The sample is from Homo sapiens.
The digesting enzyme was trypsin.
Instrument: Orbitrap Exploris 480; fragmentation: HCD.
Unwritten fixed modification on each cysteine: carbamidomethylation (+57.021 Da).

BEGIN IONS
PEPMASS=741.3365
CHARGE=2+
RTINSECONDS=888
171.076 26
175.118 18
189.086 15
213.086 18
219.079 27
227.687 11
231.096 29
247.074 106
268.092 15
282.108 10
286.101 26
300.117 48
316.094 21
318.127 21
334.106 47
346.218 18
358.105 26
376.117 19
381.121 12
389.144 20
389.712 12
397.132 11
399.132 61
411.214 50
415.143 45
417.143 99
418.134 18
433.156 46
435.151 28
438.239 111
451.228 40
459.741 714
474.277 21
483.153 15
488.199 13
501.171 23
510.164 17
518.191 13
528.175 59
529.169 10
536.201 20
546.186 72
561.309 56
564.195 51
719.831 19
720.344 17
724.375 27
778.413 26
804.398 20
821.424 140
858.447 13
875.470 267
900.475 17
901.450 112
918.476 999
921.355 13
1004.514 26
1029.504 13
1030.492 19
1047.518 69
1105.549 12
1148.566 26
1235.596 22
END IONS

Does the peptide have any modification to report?
Yes - carbamylation on K11.

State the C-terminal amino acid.
R, that is, arginine.

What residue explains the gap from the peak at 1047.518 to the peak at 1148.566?
The peaks are 101.048 apart, matching threonine (T) with residue mass 101.048.

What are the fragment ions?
{"175.118": "y1+ +R", "346.218": "y2+ +K[+43.0058]", "474.277": "y3+ +Q", "561.309": "y4+ +S", "724.375": "y5+ +Y", "821.424": "y6+ +P", "411.214": "y6++", "918.476": "y7+ +P", "459.741": "y7++", "1047.518": "y8+ +E", "1148.566": "y9+ +T", "1235.596": "y10+ +S", "247.074": "b2+ +MD", "334.106": "b3+ +S", "435.151": "b4+ +T", "564.195": "b5+ +E", "921.355": "b8+ +PPY", "804.398": "y6-NH3+", "901.450": "y7-NH3+", "451.228": "y7-NH3++", "1029.504": "y8-H2O+", "1030.492": "y8-NH3+", "316.094": "b3-H2O+", "417.143": "b4-H2O+", "546.186": "b5-H2O+", "219.079": "a2+", "536.201": "a5+", "171.076": "internal ST-H2O", "189.086": "internal ST", "213.086": "internal TE-H2O", "231.096": "internal TE", "300.117": "internal STE-H2O", "318.127": "internal STE", "433.156": "internal DSTE"}

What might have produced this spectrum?
MDSTEPPYSQK[+43.0058]R 90%

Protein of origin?
Elongation factor 1-alpha 1 (EEF1A1, P68104), residues 155 to 166; the same sequence is also encoded elsewhere (other genes: 1).

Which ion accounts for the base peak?
That peak, m/z 918.476, is y7+: the last 7 residues (PPYSQKR), charge 1+.

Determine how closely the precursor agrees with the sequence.
From the calculated m/z, 741.3381, an error of -2.2 ppm follows.